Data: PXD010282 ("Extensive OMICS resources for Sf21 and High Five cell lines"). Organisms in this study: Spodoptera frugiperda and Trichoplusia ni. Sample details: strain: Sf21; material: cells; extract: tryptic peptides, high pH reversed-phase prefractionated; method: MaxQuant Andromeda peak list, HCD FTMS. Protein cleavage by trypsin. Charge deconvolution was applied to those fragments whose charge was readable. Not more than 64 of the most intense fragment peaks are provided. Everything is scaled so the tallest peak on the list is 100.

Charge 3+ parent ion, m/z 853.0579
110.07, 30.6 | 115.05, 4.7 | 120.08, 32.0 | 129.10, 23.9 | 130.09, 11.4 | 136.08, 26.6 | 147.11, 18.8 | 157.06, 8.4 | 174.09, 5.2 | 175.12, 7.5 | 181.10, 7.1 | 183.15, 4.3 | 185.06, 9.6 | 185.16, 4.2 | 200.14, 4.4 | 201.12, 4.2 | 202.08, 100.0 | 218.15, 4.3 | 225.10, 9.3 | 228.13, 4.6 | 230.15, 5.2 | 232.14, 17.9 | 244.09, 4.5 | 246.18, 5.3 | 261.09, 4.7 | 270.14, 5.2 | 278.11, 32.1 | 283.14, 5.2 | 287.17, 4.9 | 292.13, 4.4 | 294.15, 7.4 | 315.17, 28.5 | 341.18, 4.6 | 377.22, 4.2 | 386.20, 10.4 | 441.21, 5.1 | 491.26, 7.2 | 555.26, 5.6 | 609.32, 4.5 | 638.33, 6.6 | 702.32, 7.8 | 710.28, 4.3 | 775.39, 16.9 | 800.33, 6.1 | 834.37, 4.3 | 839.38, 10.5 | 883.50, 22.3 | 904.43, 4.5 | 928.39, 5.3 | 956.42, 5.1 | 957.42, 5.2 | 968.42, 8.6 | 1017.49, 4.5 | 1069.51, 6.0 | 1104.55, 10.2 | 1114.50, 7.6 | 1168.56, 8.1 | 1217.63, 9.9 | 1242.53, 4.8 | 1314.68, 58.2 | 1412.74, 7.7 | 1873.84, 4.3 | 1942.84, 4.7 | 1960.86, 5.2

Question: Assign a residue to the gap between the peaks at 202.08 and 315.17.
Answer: It works out to 113.09, which fits leucine or isoleucine (L/I) (residue mass 113.08).

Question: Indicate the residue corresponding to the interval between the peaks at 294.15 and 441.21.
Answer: Measured gap 147.06 versus residue mass 147.07: a match to phenylalanine (F).

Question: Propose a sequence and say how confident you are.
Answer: SNIAFSHNQDQFSLEHFNFM(+15.99)K (prob. 0.99)

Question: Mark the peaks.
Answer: 110.07 immonium H | 120.08 immonium F | 129.10 y1-H2O | 130.09 y1-NH3 | 147.11 y1 | 174.09 a2 | 185.06 b2-NH3 | 200.14 internal-NI-CO | 201.12 internal-SL | 202.08 b2 | 225.10 internal-SH | 228.13 internal-NI | 230.15 y2-CH4SO | 244.09 internal-QD | 287.17 a3 | 294.15 y2 | 315.17 b3 | 377.22 y3-CH4SO | 386.20 b4 | 441.21 y3 | 491.26 y4-CH4SO | 555.26 y4 | 638.33 y5-CH4SO | 702.32 y5 | 775.39 y6-CH4SO | 839.38 y6 | 904.43 y7-CH4SO | 968.42 y7 | 1104.55 y9-CH4SO | 1114.50 b10 | 1168.56 y9 | 1242.53 b11